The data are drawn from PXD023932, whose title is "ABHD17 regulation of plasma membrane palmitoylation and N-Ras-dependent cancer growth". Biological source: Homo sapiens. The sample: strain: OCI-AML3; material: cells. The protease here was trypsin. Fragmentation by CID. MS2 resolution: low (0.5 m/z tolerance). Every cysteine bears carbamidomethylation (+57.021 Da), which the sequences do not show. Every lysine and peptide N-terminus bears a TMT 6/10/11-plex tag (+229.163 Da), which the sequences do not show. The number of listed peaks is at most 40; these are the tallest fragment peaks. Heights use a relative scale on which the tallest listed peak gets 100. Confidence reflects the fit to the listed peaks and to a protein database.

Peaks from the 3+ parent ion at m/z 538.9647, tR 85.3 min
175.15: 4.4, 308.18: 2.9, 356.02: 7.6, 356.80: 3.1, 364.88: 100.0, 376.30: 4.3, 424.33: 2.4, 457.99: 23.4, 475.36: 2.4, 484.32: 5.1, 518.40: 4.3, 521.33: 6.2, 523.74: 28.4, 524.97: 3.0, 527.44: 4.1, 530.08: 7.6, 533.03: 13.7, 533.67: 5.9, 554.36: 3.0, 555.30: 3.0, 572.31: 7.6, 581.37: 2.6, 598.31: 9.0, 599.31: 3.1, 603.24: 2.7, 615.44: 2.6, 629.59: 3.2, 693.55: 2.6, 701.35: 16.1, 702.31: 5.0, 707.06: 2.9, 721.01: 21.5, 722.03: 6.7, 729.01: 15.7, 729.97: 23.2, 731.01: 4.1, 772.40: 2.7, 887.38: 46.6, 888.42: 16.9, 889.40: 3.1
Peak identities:
175.15 y1
615.44 y5
364.88 y6(2+)
457.99 y8(2+)
629.59 y11(2+)
572.31 b3
701.35 b4
772.40 b5
887.38 b6
721.01 b11(2+)
484.32 y4-17
598.31 y5-17
554.36 b3-18
533.03 precursor-18(3+)
599.31 y5-17+i
702.31 b4+i
888.42 b6+i
Match: QS[Formyl]VEADINGLRR [85%]; another sequence or form [15%]
Modifications: formylation on S2
Chemical formula: C64[13C]4H116N21[15N]O23
Monoisotopic mass: 1613.8688 Da
Precursor error: +2.1 ppm
Explained intensity: 66%
Bonds covered: 7 of 11
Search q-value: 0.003
Observed mass: 1613.872 Da